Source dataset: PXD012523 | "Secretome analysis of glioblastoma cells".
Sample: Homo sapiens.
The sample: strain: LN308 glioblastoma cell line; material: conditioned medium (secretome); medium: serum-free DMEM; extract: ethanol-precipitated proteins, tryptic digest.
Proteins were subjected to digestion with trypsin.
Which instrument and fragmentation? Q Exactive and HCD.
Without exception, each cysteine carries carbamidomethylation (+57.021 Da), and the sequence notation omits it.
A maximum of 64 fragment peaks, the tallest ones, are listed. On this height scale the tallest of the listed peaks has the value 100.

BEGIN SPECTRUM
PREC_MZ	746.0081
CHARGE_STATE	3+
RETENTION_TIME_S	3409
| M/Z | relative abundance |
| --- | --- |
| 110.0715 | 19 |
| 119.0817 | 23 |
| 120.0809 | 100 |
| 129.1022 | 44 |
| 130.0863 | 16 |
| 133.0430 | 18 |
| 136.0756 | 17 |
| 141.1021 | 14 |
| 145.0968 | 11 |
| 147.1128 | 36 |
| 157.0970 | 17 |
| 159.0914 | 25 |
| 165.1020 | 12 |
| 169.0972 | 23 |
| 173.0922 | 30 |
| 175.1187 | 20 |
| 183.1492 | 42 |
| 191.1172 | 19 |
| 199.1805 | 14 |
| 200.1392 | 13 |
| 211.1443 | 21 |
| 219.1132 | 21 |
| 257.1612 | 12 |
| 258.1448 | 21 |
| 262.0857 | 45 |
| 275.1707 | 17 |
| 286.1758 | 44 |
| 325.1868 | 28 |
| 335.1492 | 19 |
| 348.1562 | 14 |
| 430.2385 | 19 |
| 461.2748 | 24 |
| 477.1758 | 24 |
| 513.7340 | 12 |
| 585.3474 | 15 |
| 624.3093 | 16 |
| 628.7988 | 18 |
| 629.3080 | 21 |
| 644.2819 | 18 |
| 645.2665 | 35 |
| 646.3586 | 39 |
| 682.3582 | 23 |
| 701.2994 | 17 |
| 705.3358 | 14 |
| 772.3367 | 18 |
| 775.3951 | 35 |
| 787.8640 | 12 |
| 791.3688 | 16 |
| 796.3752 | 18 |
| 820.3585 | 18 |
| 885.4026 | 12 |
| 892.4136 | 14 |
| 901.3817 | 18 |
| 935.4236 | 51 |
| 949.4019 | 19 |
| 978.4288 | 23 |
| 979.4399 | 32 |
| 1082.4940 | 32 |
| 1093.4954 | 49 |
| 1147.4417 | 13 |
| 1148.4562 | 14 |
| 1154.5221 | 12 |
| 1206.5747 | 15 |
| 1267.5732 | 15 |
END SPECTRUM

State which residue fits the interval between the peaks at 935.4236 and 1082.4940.
Taking the difference yields 147.0704, in agreement with phenylalanine (F), residue mass 147.0684.

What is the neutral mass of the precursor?
The expression (m/z − 1.00728) × 3 evaluates to 2235.002 Da.

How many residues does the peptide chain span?
21 residues long.

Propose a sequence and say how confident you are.
TCTNPAPLNGGAFCEGQSVQK (99%)

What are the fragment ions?
120.0809	immonium F
129.1022	y1-H2O
130.0863	y1-NH3
133.0430	immonium C(cam)
147.1128	y1
257.1612	y2-H2O
258.1448	y2-NH3
262.0857	b2
275.1707	y2
325.1868	int. PLN
461.2748	y4
477.1758	b4
645.2665	b6
775.3951	y7
787.8640	y15-NH3++
796.3752	y15++
935.4236	y8
1082.4940	y9
1154.5221	b12
1267.5732	y12